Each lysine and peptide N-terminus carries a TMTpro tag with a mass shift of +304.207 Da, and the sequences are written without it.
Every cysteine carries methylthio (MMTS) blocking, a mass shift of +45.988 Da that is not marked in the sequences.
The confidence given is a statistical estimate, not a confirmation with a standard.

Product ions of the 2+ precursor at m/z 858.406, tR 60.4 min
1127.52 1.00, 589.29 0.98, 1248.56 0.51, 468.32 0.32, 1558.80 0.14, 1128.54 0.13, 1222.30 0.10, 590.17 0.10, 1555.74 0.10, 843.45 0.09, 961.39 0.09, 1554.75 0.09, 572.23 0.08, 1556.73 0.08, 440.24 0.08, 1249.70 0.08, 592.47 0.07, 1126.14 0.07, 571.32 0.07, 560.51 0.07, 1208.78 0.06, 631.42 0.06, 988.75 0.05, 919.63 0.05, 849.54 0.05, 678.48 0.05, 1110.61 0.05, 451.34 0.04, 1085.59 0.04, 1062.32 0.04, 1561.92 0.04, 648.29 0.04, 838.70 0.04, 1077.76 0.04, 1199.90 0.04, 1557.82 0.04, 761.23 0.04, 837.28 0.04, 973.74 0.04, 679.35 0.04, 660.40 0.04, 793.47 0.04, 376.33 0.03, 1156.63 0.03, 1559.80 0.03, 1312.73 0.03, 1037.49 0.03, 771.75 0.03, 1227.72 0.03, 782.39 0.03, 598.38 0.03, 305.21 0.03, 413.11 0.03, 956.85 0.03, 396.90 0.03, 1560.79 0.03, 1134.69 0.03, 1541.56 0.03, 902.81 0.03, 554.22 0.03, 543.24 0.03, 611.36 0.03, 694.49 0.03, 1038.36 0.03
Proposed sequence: YPLNCADPTSER
Est. probability: 90%
PTMs: only the fixed ones
Formula: C66[13C]7H115N17[15N]2O24S2
Cleavages seen: 4 of 11
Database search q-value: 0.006
Protein: Tyrosine-protein phosphatase non-receptor type 11 (PTPN11, Q06124)
Taxon: Homo sapiens
Residues the ladder does not order: P2-L3, N4-D7, P8-E11
Fragment annotation:
589.29  y5
1248.56  y11
468.32  b1
678.48  b3
1127.52  b7
1541.56  b11
571.32  y5-H2O
572.23  y5-NH3
660.40  b3-H2O
1110.61  b7-NH3
440.24  a1
849.54  precursor-H2O++
590.17  y5 isotope
1128.54  b7 isotope
1249.70  y11 isotope

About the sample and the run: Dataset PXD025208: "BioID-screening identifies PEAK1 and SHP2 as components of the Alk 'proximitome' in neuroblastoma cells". The sample originates from Homo sapiens. Sample conditions: strain: neuroblastoma cell line expressing inducible ALK-BirA*; material: cells; extract: streptavidin pull-down of biotinylated proteins. Digested with trypsin. The mass spectrometer used was Orbitrap Fusion Lumos, with CID as the fragmentation method. MS2 resolution: low (0.5 m/z tolerance).